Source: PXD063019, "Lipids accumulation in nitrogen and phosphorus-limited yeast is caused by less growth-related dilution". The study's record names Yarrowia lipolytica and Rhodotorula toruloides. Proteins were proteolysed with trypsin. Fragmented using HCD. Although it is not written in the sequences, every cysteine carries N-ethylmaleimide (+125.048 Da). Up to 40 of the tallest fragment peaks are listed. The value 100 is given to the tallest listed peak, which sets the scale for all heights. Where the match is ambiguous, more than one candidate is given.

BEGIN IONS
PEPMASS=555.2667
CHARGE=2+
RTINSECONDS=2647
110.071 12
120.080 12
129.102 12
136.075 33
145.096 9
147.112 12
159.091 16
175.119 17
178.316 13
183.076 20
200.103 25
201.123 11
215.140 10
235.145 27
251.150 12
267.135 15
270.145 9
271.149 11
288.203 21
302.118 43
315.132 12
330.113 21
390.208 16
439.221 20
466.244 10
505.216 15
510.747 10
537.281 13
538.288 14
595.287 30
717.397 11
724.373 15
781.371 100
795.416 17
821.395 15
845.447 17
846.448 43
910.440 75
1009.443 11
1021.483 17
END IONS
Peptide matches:
* AQDAWVYEK, confident
PTMs: none | Formula: C51H72N12O16 | Monoisotopic mass: 1108.5189 Da | Precursor error: -0.1 ppm | Species: Rhodotorula toruloides | Precursor neutral mass: 1108.519 Da
Annotation: {"910.440": "y7", "136.075": "immonium Y", "200.103": "b2", "439.221": "y3", "183.076": "b2-NH3", "795.416": "y6", "1021.483": "y8-NH3", "159.091": "immonium W", "724.373": "y5", "538.288": "y4", "315.132": "b3", "147.112": "y1", "129.102": "y1-H2O", "510.747": "y8-H2O^2+"}